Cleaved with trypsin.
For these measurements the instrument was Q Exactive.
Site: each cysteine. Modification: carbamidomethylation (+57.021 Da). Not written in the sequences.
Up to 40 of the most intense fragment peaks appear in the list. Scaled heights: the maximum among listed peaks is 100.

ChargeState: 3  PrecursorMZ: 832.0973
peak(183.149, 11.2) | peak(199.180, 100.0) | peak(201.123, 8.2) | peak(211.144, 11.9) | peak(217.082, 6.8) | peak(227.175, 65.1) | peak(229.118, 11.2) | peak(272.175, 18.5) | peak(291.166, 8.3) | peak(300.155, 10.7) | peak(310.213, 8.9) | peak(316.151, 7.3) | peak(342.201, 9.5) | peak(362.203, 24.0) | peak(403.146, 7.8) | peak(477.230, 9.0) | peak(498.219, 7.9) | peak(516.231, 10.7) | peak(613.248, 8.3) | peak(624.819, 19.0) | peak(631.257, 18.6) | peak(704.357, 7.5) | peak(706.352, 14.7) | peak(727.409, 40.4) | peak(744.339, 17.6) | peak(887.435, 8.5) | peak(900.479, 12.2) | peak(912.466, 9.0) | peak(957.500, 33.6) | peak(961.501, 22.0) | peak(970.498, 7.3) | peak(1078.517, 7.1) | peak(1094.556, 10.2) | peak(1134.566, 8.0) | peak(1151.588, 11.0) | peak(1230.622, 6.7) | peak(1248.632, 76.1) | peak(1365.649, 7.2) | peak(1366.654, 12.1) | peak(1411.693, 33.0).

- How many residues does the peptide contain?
  24 residues in total.

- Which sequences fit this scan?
  ILLDSEADLIYPGHGPVVQDAGSK
Reliability: high

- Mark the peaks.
  199.180 [a2], 201.123 [int LD-CO], 217.082 [int SE], 227.175 [b2], 229.118 [int LD], 291.166 [y3], 300.155 [int ADL], 316.151 [int LDS], 342.201 [int LLD], 362.203 [y4], 403.146 [int DSEA], 477.230 [y5], 624.819 [y13^2+], 704.357 [y7], 706.352 [y14^2+], 900.479 [y9], 912.466 [y18^2+], 957.500 [y10], 1094.556 [y11], 1134.566 [y22^2+], 1151.588 [y12], 1230.622 [y13-H2O], 1248.632 [y13], 1411.693 [y14]